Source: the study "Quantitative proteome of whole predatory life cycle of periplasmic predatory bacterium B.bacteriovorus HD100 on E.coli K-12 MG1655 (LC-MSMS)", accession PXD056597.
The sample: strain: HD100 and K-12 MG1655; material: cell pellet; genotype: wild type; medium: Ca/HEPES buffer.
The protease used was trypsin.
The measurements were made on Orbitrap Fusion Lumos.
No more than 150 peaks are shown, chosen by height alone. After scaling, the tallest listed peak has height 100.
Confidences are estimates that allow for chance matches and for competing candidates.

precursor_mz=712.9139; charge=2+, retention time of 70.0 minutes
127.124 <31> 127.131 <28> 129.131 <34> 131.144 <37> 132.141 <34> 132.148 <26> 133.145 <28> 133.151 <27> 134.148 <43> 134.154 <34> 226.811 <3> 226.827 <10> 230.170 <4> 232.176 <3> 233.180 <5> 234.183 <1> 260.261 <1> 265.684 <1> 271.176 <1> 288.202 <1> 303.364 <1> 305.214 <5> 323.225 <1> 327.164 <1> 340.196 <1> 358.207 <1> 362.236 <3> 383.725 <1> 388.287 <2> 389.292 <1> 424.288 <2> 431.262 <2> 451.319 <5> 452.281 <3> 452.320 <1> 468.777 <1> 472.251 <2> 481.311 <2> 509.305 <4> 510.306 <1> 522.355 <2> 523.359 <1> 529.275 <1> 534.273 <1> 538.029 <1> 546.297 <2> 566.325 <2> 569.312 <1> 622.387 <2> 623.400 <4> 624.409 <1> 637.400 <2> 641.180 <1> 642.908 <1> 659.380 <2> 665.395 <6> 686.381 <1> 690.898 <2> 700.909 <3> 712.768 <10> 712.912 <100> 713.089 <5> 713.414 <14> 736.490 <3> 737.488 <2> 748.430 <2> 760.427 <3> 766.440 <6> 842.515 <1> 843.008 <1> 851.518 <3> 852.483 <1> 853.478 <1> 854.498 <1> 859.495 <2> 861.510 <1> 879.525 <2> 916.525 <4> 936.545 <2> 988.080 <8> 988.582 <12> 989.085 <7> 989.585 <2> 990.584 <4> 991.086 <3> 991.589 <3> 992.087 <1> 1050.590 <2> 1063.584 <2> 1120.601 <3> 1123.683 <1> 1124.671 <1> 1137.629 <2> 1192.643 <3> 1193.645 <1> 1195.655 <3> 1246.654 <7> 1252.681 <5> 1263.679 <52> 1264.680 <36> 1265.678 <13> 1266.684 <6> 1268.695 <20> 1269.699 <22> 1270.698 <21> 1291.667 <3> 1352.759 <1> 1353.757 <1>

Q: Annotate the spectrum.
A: y_2 +LR = 288.202; y_5 +GNS = 546.297; y_6 +L = 659.380; y_7 +T = 760.427; y_8 +V = 859.495; y_9 +G = 916.525; y_10 +F = 1063.584; b_1 +(+304.21)-G = 362.236; b_2 +F = 509.305; b_3 +G = 566.325; b_4 +V = 665.395; b_5 +T = 766.440; b_6 +L = 879.525; b_7 +G = 936.545; b_8 +N = 1050.590; b_9 +S = 1137.629; y_2-NH3 = 271.176; y_3-NH3 = 358.207; y_4-NH3 = 472.251; y_5-NH3 = 529.275; b_5-H2O = 748.430; b_6-H2O = 861.510; b_9-NH3 = 1120.601; a_2 = 481.311; a_4 = 637.400; precursor++ = 712.912; whole tag = 305.214; reporter = 127.124; reporter = 127.131; reporter = 129.131; reporter = 131.144; reporter = 132.141; reporter = 132.148; reporter = 133.145; reporter = 133.151; reporter = 134.148; reporter = 134.154; b_2 13C = 510.306; precursor++ 13C = 713.414

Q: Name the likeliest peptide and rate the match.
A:
1) (+304.21)-GFGVTLGNSLR | very strong, 99%
Probably co-isolated: (+304.21)-FGLTEK(+304.21)DLTAK(+304.21) [z=3] - y_1 = 451.319; y_2 = 522.355; b_3 = 622.387; y_3 = 623.400; y_4 = 736.490; y_5 = 851.518; b_5 = 852.483